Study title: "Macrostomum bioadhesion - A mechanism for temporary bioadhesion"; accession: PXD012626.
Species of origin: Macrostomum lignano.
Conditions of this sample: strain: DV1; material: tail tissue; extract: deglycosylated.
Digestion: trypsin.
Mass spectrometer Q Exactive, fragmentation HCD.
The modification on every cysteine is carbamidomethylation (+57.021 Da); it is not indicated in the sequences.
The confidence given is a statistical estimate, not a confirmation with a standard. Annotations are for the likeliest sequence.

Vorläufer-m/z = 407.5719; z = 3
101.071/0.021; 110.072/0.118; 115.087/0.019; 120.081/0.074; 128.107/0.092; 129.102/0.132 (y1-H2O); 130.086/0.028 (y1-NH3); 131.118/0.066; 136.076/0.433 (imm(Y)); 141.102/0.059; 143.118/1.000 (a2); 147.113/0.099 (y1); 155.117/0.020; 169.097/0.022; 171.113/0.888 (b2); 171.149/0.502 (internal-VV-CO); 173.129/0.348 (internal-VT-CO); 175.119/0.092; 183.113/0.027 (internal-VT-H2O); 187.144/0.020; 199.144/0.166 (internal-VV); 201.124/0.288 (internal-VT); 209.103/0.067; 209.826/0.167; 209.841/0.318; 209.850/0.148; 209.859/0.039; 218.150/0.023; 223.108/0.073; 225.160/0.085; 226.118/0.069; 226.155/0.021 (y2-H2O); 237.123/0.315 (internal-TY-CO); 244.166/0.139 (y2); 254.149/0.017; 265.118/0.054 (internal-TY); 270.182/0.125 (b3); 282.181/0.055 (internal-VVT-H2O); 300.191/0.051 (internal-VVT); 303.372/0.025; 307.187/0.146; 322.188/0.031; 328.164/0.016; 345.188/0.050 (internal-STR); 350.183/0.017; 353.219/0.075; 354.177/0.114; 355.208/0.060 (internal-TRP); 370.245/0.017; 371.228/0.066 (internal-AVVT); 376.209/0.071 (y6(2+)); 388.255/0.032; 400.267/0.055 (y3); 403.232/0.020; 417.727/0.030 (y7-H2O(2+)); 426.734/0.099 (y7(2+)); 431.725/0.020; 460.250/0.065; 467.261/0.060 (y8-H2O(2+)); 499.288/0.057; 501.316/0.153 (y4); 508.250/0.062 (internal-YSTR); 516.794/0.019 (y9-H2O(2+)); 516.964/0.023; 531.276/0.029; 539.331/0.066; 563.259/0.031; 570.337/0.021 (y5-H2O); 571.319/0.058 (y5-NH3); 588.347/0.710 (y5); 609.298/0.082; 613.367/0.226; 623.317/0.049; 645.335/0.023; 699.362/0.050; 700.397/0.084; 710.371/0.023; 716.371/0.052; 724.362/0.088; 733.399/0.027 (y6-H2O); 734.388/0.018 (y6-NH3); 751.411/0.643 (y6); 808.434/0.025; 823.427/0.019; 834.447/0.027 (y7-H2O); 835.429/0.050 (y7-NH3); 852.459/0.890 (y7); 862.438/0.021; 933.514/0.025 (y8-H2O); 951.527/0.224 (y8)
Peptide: VAVVTYSTRPK (confidence 99%)
Modified residues: none
Molecular formula: C55H93N15O16
Precursor error: +1.1 ppm
Explained intensity: 72%
Bonds covered: 9 of 10
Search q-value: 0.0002